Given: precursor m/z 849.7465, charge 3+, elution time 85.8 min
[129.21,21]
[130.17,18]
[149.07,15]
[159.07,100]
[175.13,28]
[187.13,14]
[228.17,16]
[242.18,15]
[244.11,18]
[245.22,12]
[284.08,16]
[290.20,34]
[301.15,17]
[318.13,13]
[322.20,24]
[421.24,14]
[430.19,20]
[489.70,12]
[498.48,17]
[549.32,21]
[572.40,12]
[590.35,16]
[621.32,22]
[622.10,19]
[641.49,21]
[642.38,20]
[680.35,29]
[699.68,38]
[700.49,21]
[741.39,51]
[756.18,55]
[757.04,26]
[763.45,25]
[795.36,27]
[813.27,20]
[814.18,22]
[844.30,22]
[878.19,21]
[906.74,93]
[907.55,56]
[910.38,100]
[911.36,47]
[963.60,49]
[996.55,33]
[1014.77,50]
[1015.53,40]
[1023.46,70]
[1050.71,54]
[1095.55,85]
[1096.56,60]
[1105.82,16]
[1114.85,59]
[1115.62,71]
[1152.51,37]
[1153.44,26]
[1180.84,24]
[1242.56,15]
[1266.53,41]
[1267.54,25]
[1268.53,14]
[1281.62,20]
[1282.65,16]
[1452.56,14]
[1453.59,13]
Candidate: LNEERVPGTVWNEIDDMQVFR
Match confidence: 99%
PTMs: none
Monoisotopic mass: 2546.2224 Da
Explained intensity: 45%
Backbone bonds with an ion: 14 of 20
Taxon: Homo sapiens
Fragment assignments: {"159.07": "imm(W)", "175.13": "y1", "228.17": "b2", "322.20": "y2", "421.24": "y3", "549.32": "y4", "641.49": "b11++", "680.35": "y5", "741.39": "b6", "795.36": "y6", "910.38": "y7", "911.36": "y7 isotope", "996.55": "b9", "1023.46": "y8", "1095.55": "b10", "1096.56": "b10 isotope", "1152.51": "y9", "1153.44": "y9 isotope", "1266.53": "y10", "1267.54": "y10 isotope", "1281.62": "b11", "1282.65": "b11 isotope", "1452.56": "y11", "1453.59": "y11 isotope"}

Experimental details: Species sampled: Homo sapiens. Experimental condition: strain: HEK; material: cell lysate; extract: GFP-Trap immunoprecipitation, on-bead trypsin/LysC digest; time: 2 days after transfection. Peptides were generated by digestion with trypsin. Precursors were fragmented using HCD; instrument: Orbitrap Fusion. Low-resolution MS/MS; allow 0.5 m/z on fragment masses.